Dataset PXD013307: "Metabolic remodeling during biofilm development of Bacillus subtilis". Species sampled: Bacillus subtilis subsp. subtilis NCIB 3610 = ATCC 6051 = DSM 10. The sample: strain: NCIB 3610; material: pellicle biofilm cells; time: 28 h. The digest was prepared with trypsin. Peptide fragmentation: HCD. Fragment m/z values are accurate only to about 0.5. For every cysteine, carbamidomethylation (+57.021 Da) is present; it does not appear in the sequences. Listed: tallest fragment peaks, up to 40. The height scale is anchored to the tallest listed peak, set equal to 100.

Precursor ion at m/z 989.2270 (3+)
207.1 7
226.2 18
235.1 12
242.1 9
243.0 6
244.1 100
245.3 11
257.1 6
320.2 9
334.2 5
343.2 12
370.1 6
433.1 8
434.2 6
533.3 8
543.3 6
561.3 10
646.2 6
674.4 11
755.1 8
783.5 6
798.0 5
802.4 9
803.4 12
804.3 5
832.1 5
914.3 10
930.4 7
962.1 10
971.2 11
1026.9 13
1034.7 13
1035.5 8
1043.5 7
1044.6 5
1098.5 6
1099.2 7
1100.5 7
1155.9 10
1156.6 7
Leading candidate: KIGYVIQQIGLFPHMTIQQNISLVPK, high
Calculated monoisotopic mass: 2964.6623 Da; Precursor error: -1.1 ppm; Share of listed intensity explained: 63%; Cleavages seen: 16 of 25; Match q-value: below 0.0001; Order not shown by the fragments: K1-I2, G3-V5, L11-F12, M15-T16, I17-Q18, I21-L23, P25-K26
Peaks accounted for: y2 244.1; y3 343.2; y13++ 755.1; y14++ 803.4; b2 242.1; b5 561.3; b6 674.4; b7 802.4; b8 930.4; b9 1043.5; b10 1100.5; b14++ 798.0; b16++ 914.3; b18++ 1034.7; b19++ 1098.5; b20++ 1155.9; y2-H2O 226.2; a5 533.3; b9 13C 1044.6